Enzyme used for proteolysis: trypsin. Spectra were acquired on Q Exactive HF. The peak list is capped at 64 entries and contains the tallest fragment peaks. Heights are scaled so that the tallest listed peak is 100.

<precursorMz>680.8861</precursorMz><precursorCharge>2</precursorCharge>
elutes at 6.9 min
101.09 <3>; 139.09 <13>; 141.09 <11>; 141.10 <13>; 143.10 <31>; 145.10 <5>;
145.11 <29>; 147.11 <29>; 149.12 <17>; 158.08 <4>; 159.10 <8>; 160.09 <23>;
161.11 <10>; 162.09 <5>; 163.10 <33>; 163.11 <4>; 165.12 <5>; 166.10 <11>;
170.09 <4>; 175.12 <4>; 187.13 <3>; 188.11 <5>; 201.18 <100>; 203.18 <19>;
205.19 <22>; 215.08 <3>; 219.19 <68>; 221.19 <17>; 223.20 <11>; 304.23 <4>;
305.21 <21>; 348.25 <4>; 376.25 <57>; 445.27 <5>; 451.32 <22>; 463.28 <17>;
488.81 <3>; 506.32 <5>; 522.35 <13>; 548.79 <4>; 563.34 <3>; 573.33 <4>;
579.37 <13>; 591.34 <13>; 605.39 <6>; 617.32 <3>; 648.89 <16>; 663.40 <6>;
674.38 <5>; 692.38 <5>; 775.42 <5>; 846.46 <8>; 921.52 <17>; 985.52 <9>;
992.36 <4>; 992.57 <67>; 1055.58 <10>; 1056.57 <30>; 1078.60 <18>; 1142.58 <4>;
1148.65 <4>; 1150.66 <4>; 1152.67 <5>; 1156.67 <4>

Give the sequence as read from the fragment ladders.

Precursor m/z = 680.8861, charge = 2+, neutral mass = 1359.758 Da.

The y ions, taken from the C-terminus, build up from water plus a proton (19.018):
y1 451.32: +432.30 = K(+304.21)
y2 522.35: +71.03 = A
y 985.52: +463.17 = a gap of unknown composition
MH+ exceeds the last y ion by 375.24, corresponding to A with the terminal +304.21

b ladder (N-terminus first), start = proton (1.007):
b1 376.25: +375.24 = A with the terminal +304.21
b2 463.28: +87.03 = S
b3 591.34: +128.06 = Q
b4 692.38: +101.04 = T
From the last b ion up to MH+ less water: 650.37 = a gap of unknown composition

The complement of y 522.35 lies 147.04 from b 692.38: M(+15.99)

The matching peptide is (+304.21)-ASQTM(+15.99)AK(+304.21); 1359.764 Da is its calculated mass.

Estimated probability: 99%
Annotated peaks:
intact tag: 305.21
a1: 348.25
b1: 376.25
b2-H2O: 445.27
y1: 451.32
b2: 463.28
y2: 522.35
a3: 563.34
b3-H2O: 573.33
b3: 591.34
y3-CH4SO: 605.39
precursor-CH4SO(2+): 648.89
b4-H2O: 674.38
b4: 692.38
b5-CH4SO: 775.42
b6-CH4SO: 846.46
y6-CH4SO: 921.52
y6: 985.52